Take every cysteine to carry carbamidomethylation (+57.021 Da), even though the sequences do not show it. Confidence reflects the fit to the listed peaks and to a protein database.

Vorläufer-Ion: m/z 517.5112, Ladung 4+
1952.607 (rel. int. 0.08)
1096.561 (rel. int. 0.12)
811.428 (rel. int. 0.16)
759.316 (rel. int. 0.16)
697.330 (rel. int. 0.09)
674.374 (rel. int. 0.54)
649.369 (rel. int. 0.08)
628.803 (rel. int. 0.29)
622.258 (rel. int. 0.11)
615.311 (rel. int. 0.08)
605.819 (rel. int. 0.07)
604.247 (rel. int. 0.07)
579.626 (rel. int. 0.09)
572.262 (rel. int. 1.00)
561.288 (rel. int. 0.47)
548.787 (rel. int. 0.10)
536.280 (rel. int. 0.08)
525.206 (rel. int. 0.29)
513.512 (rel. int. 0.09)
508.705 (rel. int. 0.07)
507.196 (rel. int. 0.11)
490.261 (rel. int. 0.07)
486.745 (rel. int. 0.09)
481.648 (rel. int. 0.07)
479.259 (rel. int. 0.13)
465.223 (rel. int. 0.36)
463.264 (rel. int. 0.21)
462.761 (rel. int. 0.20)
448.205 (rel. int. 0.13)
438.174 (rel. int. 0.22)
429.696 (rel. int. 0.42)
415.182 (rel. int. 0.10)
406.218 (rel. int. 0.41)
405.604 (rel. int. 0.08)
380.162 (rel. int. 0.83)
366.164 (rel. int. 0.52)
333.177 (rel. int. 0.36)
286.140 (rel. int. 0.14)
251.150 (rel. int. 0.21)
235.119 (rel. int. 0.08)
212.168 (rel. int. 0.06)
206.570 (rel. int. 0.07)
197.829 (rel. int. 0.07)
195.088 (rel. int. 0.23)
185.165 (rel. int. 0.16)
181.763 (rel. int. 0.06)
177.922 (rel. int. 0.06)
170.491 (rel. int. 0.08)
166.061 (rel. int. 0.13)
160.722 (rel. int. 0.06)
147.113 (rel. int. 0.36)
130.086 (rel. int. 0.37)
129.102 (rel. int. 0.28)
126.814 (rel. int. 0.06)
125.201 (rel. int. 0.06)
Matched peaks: y1 +K at 147.113, y3 +GE at 333.177, y4 +D at 448.205, y5 +L at 561.288, y6 +L at 674.374, y7 +H at 811.428, y7^2 at 406.218, y8^2 +I at 462.761, y10 +GD at 1096.561, y10^2 at 548.787, b2 +HG at 195.088, b4 +QD at 438.174, b5 +S at 525.206, b6 +P at 622.258, b7 +H at 759.316, b7^2 at 380.162, b8^2 +V at 429.696, b11^2 +LGD at 572.262, b12^2 +I at 628.803, b13^2 +H at 697.330, b13^3 at 465.223, y1-H2O at 129.102, y1-NH3 at 130.086, b5-H2O at 507.196, b6-H2O at 604.247, internal PH at 235.119, internal IH at 251.150, internal LGD at 286.140, internal LDGE at 415.182, internal DIHL at 479.259, y8^2 M+1 at 463.264
Candidate: HGQDSPHVLGDIHLLDGEK (confidence 99%)
Chemical formula: C89H139N27O30
Theoretical neutral mass: 2066.0181 Da
Explained intensity: 78%
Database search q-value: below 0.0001
Precursor neutral mass: 2066.016 Da

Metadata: Taxon: Trichoplusia ni. Experimental condition: strain: High Five cells; material: purified recombinant human UBR4/KCMF1/CALM1 complex with copurified insect proteins; extract: HisTrap affinity and size-exclusion purification. Protease used: trypsin. Acquisition details: instrument Orbitrap Exploris 480, fragmentation HCD.